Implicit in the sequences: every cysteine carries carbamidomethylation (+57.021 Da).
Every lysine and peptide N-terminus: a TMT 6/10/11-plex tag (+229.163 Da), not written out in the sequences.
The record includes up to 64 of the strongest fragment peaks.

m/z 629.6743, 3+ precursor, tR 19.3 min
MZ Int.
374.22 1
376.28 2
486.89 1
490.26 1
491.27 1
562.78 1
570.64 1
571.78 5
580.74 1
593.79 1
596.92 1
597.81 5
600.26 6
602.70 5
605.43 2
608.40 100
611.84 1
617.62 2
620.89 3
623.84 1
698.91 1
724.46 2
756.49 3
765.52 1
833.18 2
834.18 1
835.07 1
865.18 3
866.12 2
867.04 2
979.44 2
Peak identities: 608.40 b6-H2O 2+; 756.49 b8 2+; 376.28 y1
Proposed peptide: CKPQM(ox)NYDK
Reliability: 98%
Mods: oxidation on M5
Calculated mass: 1885.9999 Da
Precursor mass error: +0.6 ppm
Intensity explained: 64%
Backbone bonds with an ion: 1 of 8
Stretches of unproven order: C1-D8

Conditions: Species sampled: Homo sapiens. Conditions of this sample: run type: fraction series; strain: Jurkat; material: cells; health: T-cell acute lymphoblastic leukemia cell line; time: 4 hours; tmt channels: vehicle (DMSO) x3, ALV1 1 µM, ALV2 1 µM; fraction: 4. The enzyme used for digestion was trypsin. Spectra from Orbitrap Fusion Lumos, fragmentation method CID. Low-resolution MS/MS; allow 0.5 m/z on fragment masses.